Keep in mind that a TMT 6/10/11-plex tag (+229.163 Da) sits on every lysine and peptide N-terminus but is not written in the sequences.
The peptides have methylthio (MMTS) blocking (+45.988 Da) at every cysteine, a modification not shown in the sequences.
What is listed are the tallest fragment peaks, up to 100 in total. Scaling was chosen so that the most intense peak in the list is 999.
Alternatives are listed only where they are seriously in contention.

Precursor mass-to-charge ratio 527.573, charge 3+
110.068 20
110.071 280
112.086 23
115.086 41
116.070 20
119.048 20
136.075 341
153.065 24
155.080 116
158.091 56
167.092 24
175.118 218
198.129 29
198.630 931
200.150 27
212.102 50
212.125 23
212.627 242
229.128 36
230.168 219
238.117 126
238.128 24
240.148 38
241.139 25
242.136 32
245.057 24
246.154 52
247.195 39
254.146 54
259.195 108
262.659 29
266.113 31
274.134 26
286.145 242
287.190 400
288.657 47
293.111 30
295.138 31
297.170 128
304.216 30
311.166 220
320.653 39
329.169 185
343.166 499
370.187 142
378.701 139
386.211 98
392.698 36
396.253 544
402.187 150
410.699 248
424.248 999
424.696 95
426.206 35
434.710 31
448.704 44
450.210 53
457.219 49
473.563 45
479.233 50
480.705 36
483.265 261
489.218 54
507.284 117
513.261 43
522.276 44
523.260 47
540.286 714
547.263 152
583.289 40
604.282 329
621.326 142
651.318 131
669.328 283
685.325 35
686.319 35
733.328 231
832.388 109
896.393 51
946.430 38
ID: GHM[+15.9949]NYEGPGM[+15.9949]AR [confident]
Formula: C62[13C]4H102N19[15N]O21S2 | Monoisotopic mass: 1579.7074 Da | Share of listed intensity explained: 67% | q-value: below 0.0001 | Residues whose order the peaks leave open: G9-M10
Annotation: H immonium = 110.071 | R-NH3 immonium = 112.086 | Y immonium = 136.075 | int. GP = 155.080 | y1-NH3 = 158.091 | y1 = 175.118 | int. GPG = 212.102 | b2++ = 212.627 | y2-NH3 = 229.128 | whole tag = 230.168 | y5-CH4SO++ = 242.136 | y2 = 246.154 | a1 = 259.195 | y5++ = 274.134 | b3++ = 286.145 | b1 = 287.190 | int. YE = 293.111 | b4++ = 343.166 | y4-CH4SO = 386.211 | a2 = 396.253 | b2 = 424.248 | b5++ = 424.696 | y4 = 450.210 | b6-NH3++ = 480.705 | y5-CH4SO = 483.265 | b6++ = 489.218 | b3-CH4SO = 507.284 | y6-CH4SO = 540.286 | y5 = 547.263 | y6 = 604.282 | b4-CH4SO = 621.326 | y7-CH4SO = 669.328 | b4 = 685.325 | y7 = 733.328 | y8-CH4SO = 832.388 | y8 = 896.393 | y9-CH4SO = 946.430

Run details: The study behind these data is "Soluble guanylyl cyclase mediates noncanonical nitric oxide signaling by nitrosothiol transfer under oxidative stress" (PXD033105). Species in the dataset: Mus musculus and Rattus norvegicus. The enzyme used for digestion was trypsin. Which instrument? Q Exactive HF.